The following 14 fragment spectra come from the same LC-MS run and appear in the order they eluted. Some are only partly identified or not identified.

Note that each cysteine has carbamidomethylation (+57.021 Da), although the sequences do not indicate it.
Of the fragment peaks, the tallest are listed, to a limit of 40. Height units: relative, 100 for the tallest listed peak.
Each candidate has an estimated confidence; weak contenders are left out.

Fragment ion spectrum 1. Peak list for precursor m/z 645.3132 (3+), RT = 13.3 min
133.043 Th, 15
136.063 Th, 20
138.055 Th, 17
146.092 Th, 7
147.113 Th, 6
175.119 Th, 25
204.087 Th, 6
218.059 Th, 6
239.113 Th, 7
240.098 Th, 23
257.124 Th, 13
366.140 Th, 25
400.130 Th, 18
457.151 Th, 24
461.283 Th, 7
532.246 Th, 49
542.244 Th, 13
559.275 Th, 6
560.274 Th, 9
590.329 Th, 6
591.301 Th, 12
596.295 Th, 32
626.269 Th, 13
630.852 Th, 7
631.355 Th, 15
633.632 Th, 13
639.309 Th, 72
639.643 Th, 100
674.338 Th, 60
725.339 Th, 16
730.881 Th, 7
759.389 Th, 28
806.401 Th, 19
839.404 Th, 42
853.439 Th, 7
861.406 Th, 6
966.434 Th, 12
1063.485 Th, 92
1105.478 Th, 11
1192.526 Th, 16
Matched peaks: none made
Suggested sequence: unidentified

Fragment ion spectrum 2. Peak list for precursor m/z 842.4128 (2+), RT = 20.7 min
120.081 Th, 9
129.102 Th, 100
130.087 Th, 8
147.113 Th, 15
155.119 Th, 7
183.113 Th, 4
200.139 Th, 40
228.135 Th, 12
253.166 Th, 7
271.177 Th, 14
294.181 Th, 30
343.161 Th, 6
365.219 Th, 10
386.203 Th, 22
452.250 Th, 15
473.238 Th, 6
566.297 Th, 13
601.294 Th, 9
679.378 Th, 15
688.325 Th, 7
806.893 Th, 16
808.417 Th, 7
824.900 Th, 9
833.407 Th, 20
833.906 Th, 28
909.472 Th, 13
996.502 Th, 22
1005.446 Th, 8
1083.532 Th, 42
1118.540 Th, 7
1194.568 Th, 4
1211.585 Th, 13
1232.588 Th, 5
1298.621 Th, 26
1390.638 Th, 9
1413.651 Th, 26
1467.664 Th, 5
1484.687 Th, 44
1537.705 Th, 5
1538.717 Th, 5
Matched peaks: none made
Suggested sequence: not identified

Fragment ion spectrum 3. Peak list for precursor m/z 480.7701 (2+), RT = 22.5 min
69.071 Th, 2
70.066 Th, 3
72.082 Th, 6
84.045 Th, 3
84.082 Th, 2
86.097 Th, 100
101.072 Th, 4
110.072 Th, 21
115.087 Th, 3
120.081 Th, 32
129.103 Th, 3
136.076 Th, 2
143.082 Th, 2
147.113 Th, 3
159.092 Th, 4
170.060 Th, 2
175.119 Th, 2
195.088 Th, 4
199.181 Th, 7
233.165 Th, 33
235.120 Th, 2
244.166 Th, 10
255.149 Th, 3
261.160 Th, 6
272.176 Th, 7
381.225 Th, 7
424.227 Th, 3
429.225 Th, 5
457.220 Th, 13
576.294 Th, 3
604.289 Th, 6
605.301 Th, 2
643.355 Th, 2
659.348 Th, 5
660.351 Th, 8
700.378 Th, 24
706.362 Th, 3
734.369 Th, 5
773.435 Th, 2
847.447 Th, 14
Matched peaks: 147.113 y1; 244.166 y2; 381.225 y3; 643.355 y5; 700.378 y6; 847.447 y7; 424.227 y7++; 261.160 b2; 129.103 y1-H2O; 233.165 a2; 235.120 internal HP; 457.220 internal GYVH; 70.066 Imm-P; 72.082 Imm-V; 84.082 Imm-K-NH3; 86.097 Imm-L/I; 110.072 Imm-H; 120.081 Imm-F; 136.076 Imm-Y
Suggested sequence: IFGYVHPK (90%)
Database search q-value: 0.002
Species: Photorhabdus laumondii

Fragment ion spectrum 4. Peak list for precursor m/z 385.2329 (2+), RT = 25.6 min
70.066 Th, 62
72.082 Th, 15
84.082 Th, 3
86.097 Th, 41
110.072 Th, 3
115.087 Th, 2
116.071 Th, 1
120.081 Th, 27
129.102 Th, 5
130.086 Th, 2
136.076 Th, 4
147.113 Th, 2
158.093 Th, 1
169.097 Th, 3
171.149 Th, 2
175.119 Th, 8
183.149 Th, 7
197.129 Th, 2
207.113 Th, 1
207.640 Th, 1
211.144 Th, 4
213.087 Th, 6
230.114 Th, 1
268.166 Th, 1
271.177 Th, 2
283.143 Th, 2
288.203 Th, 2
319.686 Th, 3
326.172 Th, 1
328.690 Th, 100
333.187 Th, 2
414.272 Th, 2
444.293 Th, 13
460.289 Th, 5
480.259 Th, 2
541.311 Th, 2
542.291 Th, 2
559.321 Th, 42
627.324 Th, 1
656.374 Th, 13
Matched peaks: 147.113 y1; 129.102 y1-H2O; 130.086 y1-NH3; 72.082 Imm-V; 84.082 Imm-K-NH3
Suggested sequence: [Gln->pyro-Glu]-QVNAKVK (50%); LDPVIGR (15%)
Another sequence also explains some of the peaks.

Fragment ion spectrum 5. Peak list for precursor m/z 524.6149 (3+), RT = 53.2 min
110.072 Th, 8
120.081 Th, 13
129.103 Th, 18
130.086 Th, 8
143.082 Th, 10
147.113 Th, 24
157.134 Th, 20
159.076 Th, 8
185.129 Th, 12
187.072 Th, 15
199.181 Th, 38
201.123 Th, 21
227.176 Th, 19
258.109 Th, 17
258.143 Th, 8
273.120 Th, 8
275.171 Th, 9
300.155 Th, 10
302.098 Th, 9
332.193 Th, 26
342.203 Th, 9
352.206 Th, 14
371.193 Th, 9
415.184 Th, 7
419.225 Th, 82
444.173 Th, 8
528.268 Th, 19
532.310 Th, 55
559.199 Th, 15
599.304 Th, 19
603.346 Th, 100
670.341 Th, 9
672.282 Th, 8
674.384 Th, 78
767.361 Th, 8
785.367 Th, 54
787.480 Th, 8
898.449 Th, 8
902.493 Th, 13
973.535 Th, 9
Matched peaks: none made
Suggested sequence: no confident match

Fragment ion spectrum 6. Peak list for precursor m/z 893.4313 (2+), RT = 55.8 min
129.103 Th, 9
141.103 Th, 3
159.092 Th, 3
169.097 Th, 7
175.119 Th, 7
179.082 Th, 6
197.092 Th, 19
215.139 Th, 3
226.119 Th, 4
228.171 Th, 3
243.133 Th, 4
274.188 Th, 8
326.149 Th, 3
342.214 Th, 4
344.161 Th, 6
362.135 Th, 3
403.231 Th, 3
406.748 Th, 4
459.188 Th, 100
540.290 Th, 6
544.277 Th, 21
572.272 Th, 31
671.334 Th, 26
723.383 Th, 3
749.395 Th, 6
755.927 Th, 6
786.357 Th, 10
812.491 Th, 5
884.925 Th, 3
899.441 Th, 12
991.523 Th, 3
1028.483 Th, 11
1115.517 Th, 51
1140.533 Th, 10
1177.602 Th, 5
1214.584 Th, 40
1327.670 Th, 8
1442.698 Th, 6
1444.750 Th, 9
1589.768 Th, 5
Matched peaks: none made
Suggested sequence: unassigned

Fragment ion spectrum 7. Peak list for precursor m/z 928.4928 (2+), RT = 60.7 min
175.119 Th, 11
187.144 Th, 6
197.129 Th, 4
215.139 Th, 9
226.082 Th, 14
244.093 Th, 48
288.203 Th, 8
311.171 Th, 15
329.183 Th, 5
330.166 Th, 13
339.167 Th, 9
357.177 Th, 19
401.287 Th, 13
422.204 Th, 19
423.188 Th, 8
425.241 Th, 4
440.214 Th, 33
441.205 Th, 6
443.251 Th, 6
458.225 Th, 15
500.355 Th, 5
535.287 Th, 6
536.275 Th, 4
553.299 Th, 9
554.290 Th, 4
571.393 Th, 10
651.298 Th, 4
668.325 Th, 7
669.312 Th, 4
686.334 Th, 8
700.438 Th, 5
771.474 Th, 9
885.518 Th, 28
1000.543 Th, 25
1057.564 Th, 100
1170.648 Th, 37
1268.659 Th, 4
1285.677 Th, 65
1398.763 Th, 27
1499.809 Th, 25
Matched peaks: none made
Suggested sequence: unknown

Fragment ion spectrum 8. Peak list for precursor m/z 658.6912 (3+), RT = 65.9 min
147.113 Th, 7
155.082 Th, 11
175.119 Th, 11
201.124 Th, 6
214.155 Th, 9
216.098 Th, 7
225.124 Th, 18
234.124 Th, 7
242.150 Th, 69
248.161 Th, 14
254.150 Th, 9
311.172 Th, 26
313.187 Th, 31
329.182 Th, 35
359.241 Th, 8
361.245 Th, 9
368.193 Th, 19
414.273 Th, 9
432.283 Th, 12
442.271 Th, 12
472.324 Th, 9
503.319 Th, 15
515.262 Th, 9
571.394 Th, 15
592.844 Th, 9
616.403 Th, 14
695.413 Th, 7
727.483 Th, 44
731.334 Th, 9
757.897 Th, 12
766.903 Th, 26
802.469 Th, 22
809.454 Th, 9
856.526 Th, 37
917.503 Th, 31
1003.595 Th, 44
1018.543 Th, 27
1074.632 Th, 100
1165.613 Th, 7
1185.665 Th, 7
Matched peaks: none made
Suggested sequence: no confident match
Seems to contain ions of: LQAFEGVVIAIR (2+), giving 175.119 y1; 242.150 b2; 313.187 b3; 359.241 y3; 472.324 y4; 571.394 y5; 727.483 y7; 856.526 y8; 1003.595 y9; 1074.632 y10

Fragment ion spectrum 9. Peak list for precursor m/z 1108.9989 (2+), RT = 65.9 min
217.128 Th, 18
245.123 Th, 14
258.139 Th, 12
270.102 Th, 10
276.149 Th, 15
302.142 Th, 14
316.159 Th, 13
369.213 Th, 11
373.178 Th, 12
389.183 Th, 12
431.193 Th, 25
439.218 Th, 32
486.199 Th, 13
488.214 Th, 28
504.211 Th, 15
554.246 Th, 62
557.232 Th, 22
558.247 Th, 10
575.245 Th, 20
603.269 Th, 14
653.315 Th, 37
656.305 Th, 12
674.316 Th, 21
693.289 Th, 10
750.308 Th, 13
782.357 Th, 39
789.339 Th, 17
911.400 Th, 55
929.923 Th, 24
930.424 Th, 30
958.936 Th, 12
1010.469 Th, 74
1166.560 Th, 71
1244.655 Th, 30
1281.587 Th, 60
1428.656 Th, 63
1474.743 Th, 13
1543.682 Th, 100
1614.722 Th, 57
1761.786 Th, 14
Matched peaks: none made
Suggested sequence: none found

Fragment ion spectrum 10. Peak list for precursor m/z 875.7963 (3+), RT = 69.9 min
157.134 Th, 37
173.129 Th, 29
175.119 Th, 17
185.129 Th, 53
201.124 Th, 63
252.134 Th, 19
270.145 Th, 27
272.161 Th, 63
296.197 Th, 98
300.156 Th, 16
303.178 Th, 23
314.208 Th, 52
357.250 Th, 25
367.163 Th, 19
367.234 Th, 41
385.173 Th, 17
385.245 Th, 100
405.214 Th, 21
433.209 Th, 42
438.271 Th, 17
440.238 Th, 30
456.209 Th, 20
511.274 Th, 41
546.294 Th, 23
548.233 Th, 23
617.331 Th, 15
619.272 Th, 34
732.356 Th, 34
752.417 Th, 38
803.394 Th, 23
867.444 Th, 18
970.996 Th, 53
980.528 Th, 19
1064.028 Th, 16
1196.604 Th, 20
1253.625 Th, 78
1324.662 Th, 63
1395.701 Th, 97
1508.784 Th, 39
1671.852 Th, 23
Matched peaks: none made
Suggested sequence: unknown

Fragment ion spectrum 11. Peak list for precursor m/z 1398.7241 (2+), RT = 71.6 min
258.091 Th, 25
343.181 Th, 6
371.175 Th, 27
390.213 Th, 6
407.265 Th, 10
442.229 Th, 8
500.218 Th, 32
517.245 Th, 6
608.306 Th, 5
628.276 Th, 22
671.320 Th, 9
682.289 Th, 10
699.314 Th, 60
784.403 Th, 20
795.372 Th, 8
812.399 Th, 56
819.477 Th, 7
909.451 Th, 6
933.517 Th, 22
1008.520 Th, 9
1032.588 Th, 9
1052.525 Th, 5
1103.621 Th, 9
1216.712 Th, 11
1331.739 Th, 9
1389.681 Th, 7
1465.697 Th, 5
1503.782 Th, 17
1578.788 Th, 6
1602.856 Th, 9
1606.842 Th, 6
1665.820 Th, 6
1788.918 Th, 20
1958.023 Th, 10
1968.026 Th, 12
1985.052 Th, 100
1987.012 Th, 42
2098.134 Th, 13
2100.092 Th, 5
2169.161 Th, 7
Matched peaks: none made
Suggested sequence: unknown

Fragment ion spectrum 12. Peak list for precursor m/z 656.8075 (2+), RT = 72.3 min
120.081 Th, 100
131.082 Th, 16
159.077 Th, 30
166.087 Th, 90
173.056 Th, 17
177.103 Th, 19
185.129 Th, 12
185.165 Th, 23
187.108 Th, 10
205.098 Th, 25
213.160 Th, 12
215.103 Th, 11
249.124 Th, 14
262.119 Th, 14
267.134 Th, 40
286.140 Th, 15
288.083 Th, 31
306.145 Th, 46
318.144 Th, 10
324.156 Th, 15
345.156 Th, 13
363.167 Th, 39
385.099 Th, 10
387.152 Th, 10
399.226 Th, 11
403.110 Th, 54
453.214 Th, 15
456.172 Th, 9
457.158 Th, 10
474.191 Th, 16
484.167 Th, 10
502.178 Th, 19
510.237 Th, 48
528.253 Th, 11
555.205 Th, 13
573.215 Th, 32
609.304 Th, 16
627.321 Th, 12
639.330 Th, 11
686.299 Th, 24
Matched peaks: none made
Suggested sequence: not identified

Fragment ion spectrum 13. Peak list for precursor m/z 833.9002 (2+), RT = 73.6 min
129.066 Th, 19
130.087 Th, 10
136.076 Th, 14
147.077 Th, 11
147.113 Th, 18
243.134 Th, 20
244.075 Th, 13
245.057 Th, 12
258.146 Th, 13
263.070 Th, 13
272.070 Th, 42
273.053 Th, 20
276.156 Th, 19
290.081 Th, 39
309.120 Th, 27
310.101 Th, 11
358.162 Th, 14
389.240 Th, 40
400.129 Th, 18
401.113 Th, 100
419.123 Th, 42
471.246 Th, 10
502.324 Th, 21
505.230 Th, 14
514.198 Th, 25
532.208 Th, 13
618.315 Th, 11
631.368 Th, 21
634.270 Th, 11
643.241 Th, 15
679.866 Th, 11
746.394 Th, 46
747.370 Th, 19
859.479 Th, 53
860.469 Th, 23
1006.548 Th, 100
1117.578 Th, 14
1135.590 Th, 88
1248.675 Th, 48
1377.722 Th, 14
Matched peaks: none made
Suggested sequence: unidentified

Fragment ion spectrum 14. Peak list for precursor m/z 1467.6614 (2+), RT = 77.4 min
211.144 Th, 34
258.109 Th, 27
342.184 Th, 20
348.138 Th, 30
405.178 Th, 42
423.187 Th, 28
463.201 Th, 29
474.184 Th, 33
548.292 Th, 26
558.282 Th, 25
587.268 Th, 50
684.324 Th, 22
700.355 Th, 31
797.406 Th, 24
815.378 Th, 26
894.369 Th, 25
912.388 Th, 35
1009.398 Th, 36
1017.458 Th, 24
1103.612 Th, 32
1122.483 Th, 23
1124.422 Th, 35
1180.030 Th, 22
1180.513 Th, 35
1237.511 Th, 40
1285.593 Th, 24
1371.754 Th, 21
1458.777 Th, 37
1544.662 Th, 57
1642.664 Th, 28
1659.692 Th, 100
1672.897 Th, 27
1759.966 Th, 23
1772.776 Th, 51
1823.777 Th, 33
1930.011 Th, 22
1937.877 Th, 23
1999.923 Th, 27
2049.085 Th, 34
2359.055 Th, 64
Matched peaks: none made
Suggested sequence: none found

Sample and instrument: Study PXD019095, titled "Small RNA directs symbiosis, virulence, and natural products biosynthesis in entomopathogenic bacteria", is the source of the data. The sample was sourced from Photorhabdus laumondii. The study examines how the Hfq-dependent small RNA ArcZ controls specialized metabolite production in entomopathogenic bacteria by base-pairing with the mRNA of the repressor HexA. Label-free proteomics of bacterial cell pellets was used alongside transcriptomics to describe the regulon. Peptides were produced with trypsin as the protease. Measured on Q Exactive.